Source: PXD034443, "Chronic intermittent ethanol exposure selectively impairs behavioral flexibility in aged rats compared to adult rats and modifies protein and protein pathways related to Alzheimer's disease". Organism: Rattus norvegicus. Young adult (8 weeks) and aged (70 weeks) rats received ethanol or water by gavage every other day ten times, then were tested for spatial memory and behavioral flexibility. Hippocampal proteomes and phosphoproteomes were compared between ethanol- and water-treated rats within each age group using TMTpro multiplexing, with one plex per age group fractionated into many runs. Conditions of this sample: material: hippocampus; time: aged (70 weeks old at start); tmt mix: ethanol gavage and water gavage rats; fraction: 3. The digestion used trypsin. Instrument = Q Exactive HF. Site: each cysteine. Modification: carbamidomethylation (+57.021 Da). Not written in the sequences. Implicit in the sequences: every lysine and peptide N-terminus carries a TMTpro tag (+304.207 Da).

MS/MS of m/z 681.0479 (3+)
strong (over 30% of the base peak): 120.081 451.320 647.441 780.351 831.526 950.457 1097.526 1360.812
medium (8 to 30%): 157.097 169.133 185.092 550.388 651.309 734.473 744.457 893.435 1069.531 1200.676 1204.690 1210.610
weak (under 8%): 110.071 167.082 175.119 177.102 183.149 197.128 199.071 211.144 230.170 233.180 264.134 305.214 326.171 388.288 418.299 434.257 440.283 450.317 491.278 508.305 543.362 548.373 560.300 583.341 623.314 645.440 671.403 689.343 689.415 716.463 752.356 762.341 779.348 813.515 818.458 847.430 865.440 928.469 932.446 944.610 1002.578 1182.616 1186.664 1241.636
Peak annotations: 120.081 immonium F, 157.097 internal-PS-CO, 167.082 internal-PS-H2O, 169.133 internal-PV-CO, 183.149 internal-IP-CO, 185.092 internal-PS, 197.128 internal-PV, 211.144 internal-IP, 305.214 whole tag, 434.257 b1, 451.320 y1, 491.278 b2, 550.388 y2, 623.314 a3, 647.441 y3, 651.309 b3, 716.463 y4-H2O, 734.473 y4, 752.356 a4, 762.341 b4-H2O, 780.351 b4, 813.515 y5-H2O, 831.526 y5, 865.440 a5, 893.435 b5, 932.446 b6-H2O, 944.610 y6, 950.457 b6, 1069.531 a7, 1097.526 b7, 1182.616 a8, 1210.610 b8
Possible sequences: {"EGCEIGFIPSPVK": 0.99}
PTMs: only the fixed ones
Chemical formula: C80[13C]14H151N17[15N]4O26S
Mass error: +0.4 ppm
Intensity explained: 82%
Backbone bonds with an ion: 12 of 12
Source protein: Voltage-dependent L-type calcium channel subunit beta-2 (Cacnb2, Q8VGC3)
Location: 162-174
Organism: Rattus norvegicus
Precursor neutral mass: 2040.122 Da
Order not shown by the fragments: none